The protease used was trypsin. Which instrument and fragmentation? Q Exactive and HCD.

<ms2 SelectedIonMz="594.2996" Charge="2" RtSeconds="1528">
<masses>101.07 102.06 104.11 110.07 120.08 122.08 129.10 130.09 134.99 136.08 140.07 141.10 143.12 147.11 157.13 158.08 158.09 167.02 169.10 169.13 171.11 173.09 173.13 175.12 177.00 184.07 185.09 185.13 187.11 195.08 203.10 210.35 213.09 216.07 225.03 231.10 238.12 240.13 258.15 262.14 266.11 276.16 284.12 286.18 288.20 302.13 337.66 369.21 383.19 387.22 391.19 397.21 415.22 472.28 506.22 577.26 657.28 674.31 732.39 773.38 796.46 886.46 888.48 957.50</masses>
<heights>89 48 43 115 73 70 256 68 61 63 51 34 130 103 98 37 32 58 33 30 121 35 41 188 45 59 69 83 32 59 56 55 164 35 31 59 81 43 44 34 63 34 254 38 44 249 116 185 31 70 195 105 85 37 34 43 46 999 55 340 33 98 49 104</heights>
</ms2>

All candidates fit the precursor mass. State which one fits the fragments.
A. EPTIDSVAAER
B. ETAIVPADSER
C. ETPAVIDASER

Choose B, ETAIVPADSER. b and y ions with a match: 1 for A, 12 for B and 5 for C.

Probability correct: 0.99
What each peak is: 674.31 [y6+], 773.38 [y7+], 284.12 [b3-H2O+], 302.13 [b3+], 391.19 [y3+], 175.12 [y1+], 213.09 [b2-H2O+], 337.66 [y6++], 397.21 [b4-H2O+], 957.50 [y9+], 886.46 [y8+], 157.13 [internal-AI-CO], 415.22 [b4+], 185.13 [internal-AI], 387.22 [a4+], 231.10 [b2+], 203.10 [a2+], 102.06 [a1+], 657.28 [y6-NH3+], 577.26 [y5+], 286.18 [internal-TAI], 173.09 [internal-TA], 506.22 [y4+], 141.10 [internal-PA-CO], 169.10 [internal-PA], 158.09 [y1-NH3+], 383.19 [internal-VPAD]